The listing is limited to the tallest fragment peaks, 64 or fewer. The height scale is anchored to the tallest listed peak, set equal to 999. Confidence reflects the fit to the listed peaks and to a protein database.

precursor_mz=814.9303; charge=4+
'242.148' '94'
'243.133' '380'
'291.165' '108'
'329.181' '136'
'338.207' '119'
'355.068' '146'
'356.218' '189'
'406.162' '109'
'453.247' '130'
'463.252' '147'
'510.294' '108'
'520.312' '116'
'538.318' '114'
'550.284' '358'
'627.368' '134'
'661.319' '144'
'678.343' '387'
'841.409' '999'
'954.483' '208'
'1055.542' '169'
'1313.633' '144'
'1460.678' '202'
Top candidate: ELLVTAPGLGQYISGAILFEETLYQSTASGK [90%]
Mods: none; Calculated monoisotopic mass: 3255.6915 Da; Precursor error: +0.2 ppm; Explained intensity: 92%; Source protein: Fructose-bisphosphate aldolase 1, chloroplastic (ALDCHL, Q42690); Residues: 79-109; Protein's organism: Chlamydomonas reinhardtii; Order not shown by the fragments: E1-L2, V4-A6, P7-L18, T27-A28, S29-K31
Fragment matches:
'242.148' '94' (int GAI)
'243.133' '380' (b2)
'291.165' '108' (y3)
'329.181' '136' (int ISGA)
'338.207' '119' (b3-H2O)
'355.068' '146' (n/a)
'356.218' '189' (b3)
'406.162' '109' (int FEE)
'453.247' '130' (int PGLGQ)
'463.252' '147' (y5)
'510.294' '108' (n/a)
'520.312' '116' (n/a)
'538.318' '114' (b5-H2O)
'550.284' '358' (y6)
'627.368' '134' (b6)
'661.319' '144' (y7-NH3)
'678.343' '387' (y7)
'841.409' '999' (y8)
'954.483' '208' (y9)
'1055.542' '169' (y10)
'1313.633' '144' (y12)
'1460.678' '202' (y13)

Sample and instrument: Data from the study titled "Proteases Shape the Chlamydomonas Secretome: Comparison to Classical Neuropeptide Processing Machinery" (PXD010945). The biological material was derived from Chlamydomonas reinhardtii. Experimental condition: material: soluble secretome of mating gametes; extract: SDS-PAGE gel slice, tryptic digest. The peptides come from proteins digested with trypsin. The mass spectrometer was Orbitrap Fusion.